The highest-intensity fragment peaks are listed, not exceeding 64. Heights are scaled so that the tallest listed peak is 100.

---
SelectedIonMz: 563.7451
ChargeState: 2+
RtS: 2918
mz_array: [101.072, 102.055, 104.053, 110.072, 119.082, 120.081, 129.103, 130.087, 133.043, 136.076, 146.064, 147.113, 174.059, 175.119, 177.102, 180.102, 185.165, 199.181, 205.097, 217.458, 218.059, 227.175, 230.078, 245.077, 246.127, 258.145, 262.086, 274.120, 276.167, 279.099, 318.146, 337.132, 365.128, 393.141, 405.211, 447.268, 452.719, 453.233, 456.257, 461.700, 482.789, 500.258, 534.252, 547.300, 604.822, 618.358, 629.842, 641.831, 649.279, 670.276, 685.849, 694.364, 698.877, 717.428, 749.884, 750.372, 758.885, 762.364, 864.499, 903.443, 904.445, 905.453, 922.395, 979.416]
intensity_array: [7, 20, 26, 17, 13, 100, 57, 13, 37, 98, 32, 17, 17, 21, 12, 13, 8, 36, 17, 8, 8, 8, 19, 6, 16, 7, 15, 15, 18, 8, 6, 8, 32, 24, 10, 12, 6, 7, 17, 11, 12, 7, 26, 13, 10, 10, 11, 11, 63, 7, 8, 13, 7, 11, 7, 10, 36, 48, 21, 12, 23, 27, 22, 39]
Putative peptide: FGC[Carbamidomethyl]LDEETR (99%)
Molecular formula: C46H71N13O18S | Calculated monoisotopic mass: 1125.4761 Da | Error: -0.4 ppm | Bonds covered: 8 of 8 | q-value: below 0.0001 | Source protein: Epiplakin (Eppk1, Q8R0W0) | Location: 428-436 | Order taken from the database: none
Peak annotations: 102.055 = imm. E; 120.081 = imm. F; 133.043 = imm. C(cam); 175.119 = y1+; 177.102 = a2+; 205.097 = b2+; 276.167 = y2+; 337.132 = a3+; 365.128 = b3+; 405.211 = y3+; 461.700 = y7++; 534.252 = y4+; 649.279 = y5+; 762.364 = y6+; 922.395 = y7+; 979.416 = y8+

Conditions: Sample organism: Mus musculus. The sample: genotype: wild type; health: healthy. Cleavage enzyme: trypsin. The instrument in this experiment was Q Exactive HF-X; ions were fragmented by HCD.